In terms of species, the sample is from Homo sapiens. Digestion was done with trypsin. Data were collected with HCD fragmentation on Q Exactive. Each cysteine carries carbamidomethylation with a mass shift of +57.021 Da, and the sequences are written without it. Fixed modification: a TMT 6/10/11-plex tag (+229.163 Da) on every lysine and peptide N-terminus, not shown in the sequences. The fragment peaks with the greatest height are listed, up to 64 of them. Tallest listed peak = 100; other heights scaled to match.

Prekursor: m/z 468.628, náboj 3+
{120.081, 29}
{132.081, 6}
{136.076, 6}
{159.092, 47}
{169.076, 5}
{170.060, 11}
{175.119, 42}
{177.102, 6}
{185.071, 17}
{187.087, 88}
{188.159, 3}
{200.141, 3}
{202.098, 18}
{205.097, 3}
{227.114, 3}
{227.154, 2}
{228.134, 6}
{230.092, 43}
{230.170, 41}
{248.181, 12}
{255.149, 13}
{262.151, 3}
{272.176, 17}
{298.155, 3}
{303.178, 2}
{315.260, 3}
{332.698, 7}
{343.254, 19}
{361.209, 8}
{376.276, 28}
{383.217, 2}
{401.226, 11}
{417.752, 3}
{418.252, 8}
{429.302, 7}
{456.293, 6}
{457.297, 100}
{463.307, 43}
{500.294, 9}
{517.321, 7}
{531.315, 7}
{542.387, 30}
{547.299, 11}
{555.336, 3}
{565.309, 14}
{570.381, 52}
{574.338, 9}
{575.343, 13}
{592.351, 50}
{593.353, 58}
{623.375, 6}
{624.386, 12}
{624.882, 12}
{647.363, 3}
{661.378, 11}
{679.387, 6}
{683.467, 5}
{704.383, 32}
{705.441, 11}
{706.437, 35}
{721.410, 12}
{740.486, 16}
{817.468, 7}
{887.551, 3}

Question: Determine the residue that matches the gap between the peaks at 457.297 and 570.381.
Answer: The gap equals 113.084 and corresponds to leucine or isoleucine (L/I), which has a residue mass of 113.084.

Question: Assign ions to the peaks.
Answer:
- 120.081: immonium F
- 175.119: y1+
- 230.170: intact tag
- 315.260: a1+
- 332.698: y5++
- 343.254: b1+
- 361.209: y6++
- 401.226: y3-NH3+
- 417.752: y7++
- 418.252: y3+
- 429.302: a2+
- 457.297: b2+
- 500.294: y4-NH3+
- 517.321: y4+
- 531.315: y9++
- 542.387: a3+
- 570.381: b3+
- 647.363: y5-NH3+
- 683.467: b4+
- 704.383: y6-NH3+
- 721.410: y6+
- 740.486: b5+
- 817.468: y7-NH3+
- 887.551: b6+

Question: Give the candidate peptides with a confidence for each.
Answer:
* LNLIGFVSRR: 0.99

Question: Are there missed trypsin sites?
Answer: The chain stayed uncut after R9, which makes 1.

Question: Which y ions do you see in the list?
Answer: y1, y3, y4, y5, y6, y7 and y9.

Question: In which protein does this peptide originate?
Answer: Biliverdin reductase A (BLVRA, P53004), residues 37 to 46.

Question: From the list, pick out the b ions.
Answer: b1, b2, b3, b4, b5 and b6.